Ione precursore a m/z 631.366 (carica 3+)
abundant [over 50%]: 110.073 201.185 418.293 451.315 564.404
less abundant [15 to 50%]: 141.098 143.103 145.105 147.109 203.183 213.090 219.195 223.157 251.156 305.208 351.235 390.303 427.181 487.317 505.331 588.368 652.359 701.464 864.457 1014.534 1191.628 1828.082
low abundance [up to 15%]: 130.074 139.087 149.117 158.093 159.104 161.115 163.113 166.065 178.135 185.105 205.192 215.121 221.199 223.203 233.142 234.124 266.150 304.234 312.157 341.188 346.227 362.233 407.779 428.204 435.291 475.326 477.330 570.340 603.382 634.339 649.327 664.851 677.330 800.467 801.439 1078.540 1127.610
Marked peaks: 451.315 is y(1) +K(itraq8), 564.404 is y(2) +L, 701.464 is y(3) +H, 351.235 is y(3)^2+, 407.779 is y(4)^2+ +L, 418.293 is b(1) +(itraq8)-I, 505.331 is b(2) +S, 652.359 is b(3) +M(ox), 864.457 is b(5) +PD, 1078.540 is b(7) +VD, 1191.628 is b(8) +L, 664.851 is b(9)^2+ +H, 487.317 is b(2)-H2O, 588.368 is b(3)-CH4SO, 390.303 is a(1), 477.330 is a(2), 213.090 is internal PD, 312.157 is internal PDV, 427.181 is internal PDVD, 677.330 is internal PDVDLH, 110.073 is immonium H
Interpretation: (itraq8)-ISM(ox)PDVDLHLK(itraq8) [99%]
Mods: an iTRAQ 8-plex tag on the N-terminus, oxidation on M3 and an iTRAQ 8-plex tag on K11 | Chemical formula: C70[13C]14H142N20[15N]2O24S | Calculated monoisotopic mass: 1891.0698 Da | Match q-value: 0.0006 | Protein match: Neuroblast differentiation-associated protein AHNAK (AHNAK, Q09666) | Precursor neutral mass: 1891.076 Da | Order not shown by the fragments: P4-D5, V6-D7

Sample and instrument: Taxon: Homo sapiens. The peptides result from digestion with trypsin. Mass spectrometer: TripleTOF 5600.